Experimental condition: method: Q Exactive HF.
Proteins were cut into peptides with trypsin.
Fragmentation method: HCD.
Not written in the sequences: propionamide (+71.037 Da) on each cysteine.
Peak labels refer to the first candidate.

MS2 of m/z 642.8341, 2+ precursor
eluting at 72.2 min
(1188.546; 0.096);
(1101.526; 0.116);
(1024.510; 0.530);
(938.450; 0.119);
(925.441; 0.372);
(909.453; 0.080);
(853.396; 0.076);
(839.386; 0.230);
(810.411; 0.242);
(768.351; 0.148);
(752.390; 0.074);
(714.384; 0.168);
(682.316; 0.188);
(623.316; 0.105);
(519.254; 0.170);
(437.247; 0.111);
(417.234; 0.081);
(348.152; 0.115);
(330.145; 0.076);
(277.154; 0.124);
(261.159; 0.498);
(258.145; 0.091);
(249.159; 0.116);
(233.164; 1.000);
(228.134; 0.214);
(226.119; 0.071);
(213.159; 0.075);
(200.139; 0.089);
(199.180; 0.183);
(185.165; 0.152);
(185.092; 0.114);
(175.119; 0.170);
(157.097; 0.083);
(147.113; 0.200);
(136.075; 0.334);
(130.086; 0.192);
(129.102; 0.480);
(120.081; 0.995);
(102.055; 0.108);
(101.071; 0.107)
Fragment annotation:
Imm-E: 102.06
Imm-F: 120.08
y1-18: 129.10
y1-17: 130.09
Imm-Y: 136.08
y1: 147.11
int(LV-28): 185.17
int(LV): 213.16
a2: 233.16
y2-18: 258.15
b2: 261.16
y4: 519.25
y5: 682.32
y6: 810.41
y7: 925.44
y8: 1024.51
Top candidate: FLVDKYGWEK
ID confidence: very high
Mods: none
Explained intensity: 66%
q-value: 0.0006
Protein match: Tr-type G domain-containing protein (PANT1444_LOCUS1157, A0A7S0E0A0)
Protein positions: 626-635
Measured neutral mass: 1283.654 Da
Order not shown by the fragments: F1-L2, G7-E9